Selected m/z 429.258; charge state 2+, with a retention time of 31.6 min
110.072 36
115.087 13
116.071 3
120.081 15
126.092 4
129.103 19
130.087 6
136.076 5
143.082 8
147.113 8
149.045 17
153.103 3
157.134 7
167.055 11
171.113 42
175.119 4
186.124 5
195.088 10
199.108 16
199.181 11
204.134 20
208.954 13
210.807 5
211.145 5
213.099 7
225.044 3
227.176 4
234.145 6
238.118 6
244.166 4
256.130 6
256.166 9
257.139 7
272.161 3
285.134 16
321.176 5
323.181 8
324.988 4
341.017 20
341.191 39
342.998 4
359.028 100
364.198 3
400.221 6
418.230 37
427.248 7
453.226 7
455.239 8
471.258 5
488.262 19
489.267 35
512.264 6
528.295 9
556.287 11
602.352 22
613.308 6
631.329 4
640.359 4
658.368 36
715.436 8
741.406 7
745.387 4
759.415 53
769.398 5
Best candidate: AALLAPSSK, secure, 99%
Modified residues: none
Elemental formula: C38H68N10O12
Theoretical neutral mass: 856.5018 Da
Share of listed intensity explained: 24%
Bonds covered: 7 of 8
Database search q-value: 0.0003
Observed mass: 856.501 Da
Order not fixed by the main ion series: none
Fragment matches:
147.11,y1+
234.15,y2+
321.18,y3+
418.23,y4+
489.27,y5+
602.35,y6+
715.44,y7+
143.08,b2+
256.17,b3+
129.10,y1-H2O+
130.09,y1-NH3+
400.22,y4-H2O+
471.26,y5-H2O+
115.09,a2+
238.12,internal APS-H2O
256.13,internal APS

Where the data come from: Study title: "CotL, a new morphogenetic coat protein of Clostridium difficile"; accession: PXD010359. The sample originates from Clostridioides difficile 630. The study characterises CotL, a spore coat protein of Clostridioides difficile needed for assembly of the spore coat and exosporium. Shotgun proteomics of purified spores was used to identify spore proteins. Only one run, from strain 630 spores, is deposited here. Conditions of this sample: strain: 630; material: spores; extract: total spore proteins, urea 8 M. Protease: trypsin. Tandem mass spectra were obtained on Q Exactive HF by means of HCD fragmentation.